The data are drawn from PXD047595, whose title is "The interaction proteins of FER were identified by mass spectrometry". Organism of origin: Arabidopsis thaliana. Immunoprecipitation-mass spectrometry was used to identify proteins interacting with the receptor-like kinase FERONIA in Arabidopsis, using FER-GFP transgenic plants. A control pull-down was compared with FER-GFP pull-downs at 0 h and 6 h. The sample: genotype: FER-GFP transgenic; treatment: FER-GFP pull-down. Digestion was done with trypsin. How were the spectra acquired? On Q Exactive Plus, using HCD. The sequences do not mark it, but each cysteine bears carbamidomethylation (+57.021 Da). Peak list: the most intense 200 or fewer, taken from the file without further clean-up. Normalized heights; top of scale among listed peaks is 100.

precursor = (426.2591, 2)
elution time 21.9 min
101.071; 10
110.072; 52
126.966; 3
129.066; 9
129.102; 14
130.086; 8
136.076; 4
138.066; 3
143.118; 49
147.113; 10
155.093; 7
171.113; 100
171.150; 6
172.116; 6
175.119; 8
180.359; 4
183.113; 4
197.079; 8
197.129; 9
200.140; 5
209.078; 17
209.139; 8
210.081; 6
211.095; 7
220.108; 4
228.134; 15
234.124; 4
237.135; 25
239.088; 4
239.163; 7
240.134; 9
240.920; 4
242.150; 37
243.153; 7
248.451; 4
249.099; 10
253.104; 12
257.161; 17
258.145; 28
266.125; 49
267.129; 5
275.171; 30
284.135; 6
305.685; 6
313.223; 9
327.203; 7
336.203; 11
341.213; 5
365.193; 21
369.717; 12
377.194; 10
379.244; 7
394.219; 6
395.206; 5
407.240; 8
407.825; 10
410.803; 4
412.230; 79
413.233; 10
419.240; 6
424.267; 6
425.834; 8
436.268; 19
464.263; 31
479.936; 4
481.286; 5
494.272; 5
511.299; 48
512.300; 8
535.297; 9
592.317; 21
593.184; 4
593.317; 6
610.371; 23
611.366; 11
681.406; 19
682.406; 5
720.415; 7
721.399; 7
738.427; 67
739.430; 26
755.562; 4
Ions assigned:
| m/z | ion |
|---|---|
| 147.113 | y1 |
| 275.171 | y2 |
| 412.230 | y3 |
| 511.299 | y4 |
| 610.371 | y5 |
| 305.685 | y5 2+ |
| 681.406 | y6 |
| 738.427 | y7 |
| 369.717 | y7 2+ |
| 171.113 | b2 |
| 242.150 | b3 |
| 129.102 | y1-H2O |
| 130.086 | y1-NH3 |
| 257.161 | y2-H2O |
| 258.145 | y2-NH3 |
| 394.219 | y3-H2O |
| 395.206 | y3-NH3 |
| 494.272 | y4-NH3 |
| 721.399 | y7-NH3 |
| 143.118 | a2 |
| 129.066 | internal-GA |
| 209.139 | internal-VH-CO |
| 228.134 | internal-GAV |
| 237.135 | internal-VH |
| 266.125 | internal-HQ |
| 327.203 | internal-GAVV |
| 336.203 | internal-VVH |
| 365.193 | internal-VHQ |
| 407.240 | internal-AVVH |
| 464.263 | internal-VVHQ |
| 101.071 | imm. Q |
| 110.072 | imm. H |
| 172.116 | b2 iso1 |
| 243.153 | b3 iso1 |
| 267.129 | internal-HQ iso1 |
| 413.233 | y3 iso1 |
| 512.300 | y4 iso1 |
| 682.406 | y6 iso1 |
| 739.430 | y7 iso1 |
Shortlist: {"LGAVVHQK": "99%"}
Precursor error: +1.4 ppm | Explained intensity: 74% | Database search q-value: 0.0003 | Order not fixed by the main ion series: none